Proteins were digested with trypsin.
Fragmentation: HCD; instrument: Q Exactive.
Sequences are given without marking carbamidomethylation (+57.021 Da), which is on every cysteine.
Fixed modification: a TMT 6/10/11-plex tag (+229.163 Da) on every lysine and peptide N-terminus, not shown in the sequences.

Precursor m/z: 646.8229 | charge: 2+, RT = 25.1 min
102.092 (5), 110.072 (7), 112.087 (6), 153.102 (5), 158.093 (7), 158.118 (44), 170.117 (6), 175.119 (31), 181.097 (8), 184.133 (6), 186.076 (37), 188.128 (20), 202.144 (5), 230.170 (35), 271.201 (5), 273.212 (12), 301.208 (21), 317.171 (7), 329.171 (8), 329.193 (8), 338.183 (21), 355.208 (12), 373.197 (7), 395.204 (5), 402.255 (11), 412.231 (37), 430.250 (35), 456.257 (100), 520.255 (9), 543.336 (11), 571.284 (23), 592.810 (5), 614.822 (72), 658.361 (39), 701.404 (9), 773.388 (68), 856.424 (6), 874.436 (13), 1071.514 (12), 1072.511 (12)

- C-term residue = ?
  It is arginine (R).

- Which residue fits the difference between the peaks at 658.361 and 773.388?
  gap=115.027; residue=aspartate (D); residue mass=115.027

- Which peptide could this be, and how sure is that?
  AELDDTPM(ox)R
Assignment confidence: 99%
Also possible: none

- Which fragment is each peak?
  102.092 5 none
110.072 7 none
112.087 6 imm. R-NH3
153.102 5 none
158.093 7 y1-NH3
158.118 44 none
170.117 6 none
175.119 31 y1
181.097 8 none
184.133 6 none
186.076 37 none
188.128 20 none
202.144 5 none
230.170 35 intact tag
271.201 5 none
273.212 12 a1
301.208 21 b1
317.171 7 none
329.171 8 none
329.193 8 none
338.183 21 none
355.208 12 y3-CH4SO
373.197 7 none
395.204 5 none
402.255 11 a2
412.231 37 none
430.250 35 b2
456.257 100 y4-CH4SO
520.255 9 y4
543.336 11 b3
571.284 23 y5-CH4SO
592.810 5 none
614.822 72 parent-CH4SO²⁺
658.361 39 b4
701.404 9 none
773.388 68 b5
856.424 6 b6-H2O
874.436 13 b6
1071.514 12 none
1072.511 12 none